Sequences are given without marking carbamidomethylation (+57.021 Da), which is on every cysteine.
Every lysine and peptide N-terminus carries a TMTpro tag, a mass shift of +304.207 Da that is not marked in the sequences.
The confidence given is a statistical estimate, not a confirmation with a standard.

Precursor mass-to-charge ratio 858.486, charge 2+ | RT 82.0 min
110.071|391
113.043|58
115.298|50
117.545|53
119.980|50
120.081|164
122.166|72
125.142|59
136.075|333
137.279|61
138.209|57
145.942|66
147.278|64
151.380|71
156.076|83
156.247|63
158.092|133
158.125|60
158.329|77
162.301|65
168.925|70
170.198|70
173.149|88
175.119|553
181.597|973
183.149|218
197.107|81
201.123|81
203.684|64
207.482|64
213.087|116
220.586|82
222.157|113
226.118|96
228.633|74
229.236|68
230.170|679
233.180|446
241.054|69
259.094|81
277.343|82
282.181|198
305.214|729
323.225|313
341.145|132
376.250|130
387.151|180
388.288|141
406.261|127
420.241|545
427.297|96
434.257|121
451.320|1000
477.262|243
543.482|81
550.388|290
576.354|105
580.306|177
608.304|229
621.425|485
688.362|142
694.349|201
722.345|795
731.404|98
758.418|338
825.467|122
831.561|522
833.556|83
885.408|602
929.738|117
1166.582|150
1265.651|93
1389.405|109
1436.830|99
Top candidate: DGMNYPIAVK - 0.99
Molecular formula: C65[13C]14H128N14[15N]4O21S; Theoretical neutral mass: 1714.9573 Da; Intensity explained: 44%; Cleavages seen: 8 of 9; Protein: L-2-hydroxyglutarate dehydrogenase, mitochondrial (L2hgdh, Q91YP0); Residues: 235-244; Organism: Mus musculus; Observed mass: 1714.957 Da; Order not fixed by the main ion series: P6-I7
Peak assignments:
m/z 136.075: immonium Y
m/z 282.181: internal PIA
m/z 305.214: cleaved tag
m/z 420.241: b1
m/z 451.320: y1
m/z 477.262: b2
m/z 550.388: y2
m/z 580.306: a3
m/z 608.304: b3
m/z 621.425: y3
m/z 694.349: a4
m/z 722.345: b4
m/z 831.561: y5
m/z 885.408: b5
m/z 1166.582: b8
m/z 1265.651: b9

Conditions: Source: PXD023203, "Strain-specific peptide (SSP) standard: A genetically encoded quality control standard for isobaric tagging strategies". The sample was prepared from Mus musculus. Proteins were subjected to digestion with trypsin. Spectra from Orbitrap Eclipse, fragmentation method HCD.